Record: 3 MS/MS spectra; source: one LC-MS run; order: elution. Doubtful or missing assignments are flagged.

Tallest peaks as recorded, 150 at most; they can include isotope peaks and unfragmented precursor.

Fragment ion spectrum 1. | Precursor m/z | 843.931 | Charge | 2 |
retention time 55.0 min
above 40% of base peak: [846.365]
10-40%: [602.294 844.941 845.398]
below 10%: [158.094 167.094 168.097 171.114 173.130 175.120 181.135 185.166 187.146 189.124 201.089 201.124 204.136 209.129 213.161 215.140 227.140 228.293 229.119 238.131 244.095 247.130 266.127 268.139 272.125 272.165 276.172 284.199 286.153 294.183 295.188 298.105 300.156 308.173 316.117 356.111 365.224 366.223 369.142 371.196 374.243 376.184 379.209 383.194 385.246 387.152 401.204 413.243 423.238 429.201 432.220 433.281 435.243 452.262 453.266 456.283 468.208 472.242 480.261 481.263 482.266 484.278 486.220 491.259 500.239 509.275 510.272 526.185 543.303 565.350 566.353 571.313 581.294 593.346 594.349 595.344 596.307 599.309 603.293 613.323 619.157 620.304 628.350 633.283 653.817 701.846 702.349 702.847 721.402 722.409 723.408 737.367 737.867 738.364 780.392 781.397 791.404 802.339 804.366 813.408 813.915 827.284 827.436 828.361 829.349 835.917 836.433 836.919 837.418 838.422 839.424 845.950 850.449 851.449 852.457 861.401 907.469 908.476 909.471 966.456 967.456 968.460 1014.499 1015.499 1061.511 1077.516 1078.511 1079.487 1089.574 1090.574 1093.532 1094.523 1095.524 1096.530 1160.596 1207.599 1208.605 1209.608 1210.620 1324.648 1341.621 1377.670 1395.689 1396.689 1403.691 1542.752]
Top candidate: TLAH(cam)LQEGPSSGSAFK
ID confidence: 40%
Lower-ranked matches: none
Identified fragments:
294.183 → y2
365.224 → y3
509.275 → y5
596.307 → y6
780.392 → y8
837.418 → y9
966.456 → y10
1094.523 → y11
1207.599 → y12
215.140 → b2
480.261 → b4
593.346 → b5
721.402 → b6
850.449 → b7
907.469 → b8
276.172 → y2-H2O
187.146 → a2
452.262 → a4
565.350 → a5
295.188 → y2 isotope
781.397 → y8 isotope

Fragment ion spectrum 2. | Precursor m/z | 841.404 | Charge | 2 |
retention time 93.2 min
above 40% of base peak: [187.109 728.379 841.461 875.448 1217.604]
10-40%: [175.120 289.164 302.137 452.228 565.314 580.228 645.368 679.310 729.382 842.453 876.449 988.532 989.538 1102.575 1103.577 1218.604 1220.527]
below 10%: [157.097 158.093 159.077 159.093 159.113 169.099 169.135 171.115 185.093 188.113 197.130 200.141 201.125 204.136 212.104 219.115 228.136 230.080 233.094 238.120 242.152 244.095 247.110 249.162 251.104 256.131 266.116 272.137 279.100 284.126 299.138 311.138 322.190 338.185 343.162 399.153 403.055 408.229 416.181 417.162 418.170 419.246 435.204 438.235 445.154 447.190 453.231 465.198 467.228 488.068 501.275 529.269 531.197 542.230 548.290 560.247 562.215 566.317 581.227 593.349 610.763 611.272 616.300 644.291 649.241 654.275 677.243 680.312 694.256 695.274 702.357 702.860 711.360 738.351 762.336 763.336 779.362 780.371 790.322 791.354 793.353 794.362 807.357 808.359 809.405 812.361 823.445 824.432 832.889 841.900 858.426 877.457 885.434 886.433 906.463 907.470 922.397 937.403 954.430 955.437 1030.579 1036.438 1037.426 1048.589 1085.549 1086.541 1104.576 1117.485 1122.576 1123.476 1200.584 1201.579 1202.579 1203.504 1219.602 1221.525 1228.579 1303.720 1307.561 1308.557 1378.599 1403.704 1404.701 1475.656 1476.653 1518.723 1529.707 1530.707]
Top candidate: YDK(cm)DNLFYIYNR
ID confidence: 75%
Lower-ranked matches: none
Identified fragments:
175.120 → y1
289.164 → y2
452.228 → y3
565.314 → y4
728.379 → y5
875.448 → y6
988.532 → y7
1102.575 → y8
1217.604 → y9
1403.704 → y10
702.357 → y10 2+
1518.723 → y11
279.100 → b2
465.198 → b3
580.228 → b4
807.357 → b6
954.430 → b7
1117.485 → b8
158.093 → y1-NH3
272.137 → y2-NH3
435.204 → y3-NH3
548.290 → y4-NH3
858.426 → y6-NH3
1085.549 → y8-NH3
1200.584 → y9-NH3
447.190 → b3-H2O
562.215 → b4-H2O
677.243 → b5-NH3
937.403 → b7-NH3
251.104 → a2
779.362 → a6
832.889 → precursor-NH3 2+
200.141 → internal-NL-CO
228.136 → internal-NL
230.080 → internal-DN
302.137 → internal-DK(cm)
343.162 → internal-DNL
416.181 → internal-K(cm)DN
417.162 → internal-DK(cm)D
529.269 → internal-K(cm)DNL
453.231 → y3 isotope
566.317 → y4 isotope
581.227 → b4 isotope
702.860 → y10 2+ isotope
729.382 → y5 isotope
780.371 → a6 isotope
808.359 → b6 isotope
876.449 → y6 isotope
877.457 → y6 2nd isotope
955.437 → b7 isotope
989.538 → y7 isotope
1103.577 → y8 isotope
1104.576 → y8 2nd isotope
1201.579 → y9-NH3 isotope
1202.579 → y9-NH3 2nd isotope
1218.604 → y9 isotope
1219.602 → y9 2nd isotope
1404.701 → y10 isotope

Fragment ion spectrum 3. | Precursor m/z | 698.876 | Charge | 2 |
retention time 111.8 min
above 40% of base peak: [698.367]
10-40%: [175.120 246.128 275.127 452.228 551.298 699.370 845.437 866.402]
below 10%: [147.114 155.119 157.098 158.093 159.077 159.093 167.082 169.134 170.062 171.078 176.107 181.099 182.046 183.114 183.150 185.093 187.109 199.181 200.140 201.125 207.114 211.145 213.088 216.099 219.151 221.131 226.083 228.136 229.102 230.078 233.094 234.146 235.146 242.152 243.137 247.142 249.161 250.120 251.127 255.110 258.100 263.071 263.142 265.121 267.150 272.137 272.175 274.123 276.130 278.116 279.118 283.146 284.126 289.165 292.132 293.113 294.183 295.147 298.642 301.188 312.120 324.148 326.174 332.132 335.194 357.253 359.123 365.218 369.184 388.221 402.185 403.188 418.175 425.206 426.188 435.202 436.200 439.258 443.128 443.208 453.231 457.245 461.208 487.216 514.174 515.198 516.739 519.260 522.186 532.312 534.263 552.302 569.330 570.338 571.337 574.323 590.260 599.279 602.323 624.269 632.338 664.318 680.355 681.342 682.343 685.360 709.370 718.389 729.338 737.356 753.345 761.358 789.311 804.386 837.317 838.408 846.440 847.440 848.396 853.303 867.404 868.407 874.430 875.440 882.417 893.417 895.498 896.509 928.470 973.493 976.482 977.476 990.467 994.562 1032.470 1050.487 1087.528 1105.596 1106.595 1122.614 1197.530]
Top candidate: C(cam)IQVPLDLYFK at M+1
ID confidence: 80%
Lower-ranked matches: none
Identified fragments:
147.114 → y1
294.183 → y2
457.245 → y3
570.338 → y4
685.360 → y5
895.498 → y7
994.562 → y8
1122.614 → y9
274.123 → b2
402.185 → b3
1105.596 → y9-NH3
246.128 → a2
403.188 → b3 isotope
571.337 → y4 isotope
896.509 → y7 isotope
1106.595 → y9-NH3 isotope

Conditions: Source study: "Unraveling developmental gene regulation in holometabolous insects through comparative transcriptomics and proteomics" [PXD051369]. Organism of origin: Bombyx mori. The sample: material: whole animal; time: egg, freshly laid (white); stage: egg. Enzyme: trypsin. The spectra come from Orbitrap Exploris 480, and fragmentation was by HCD.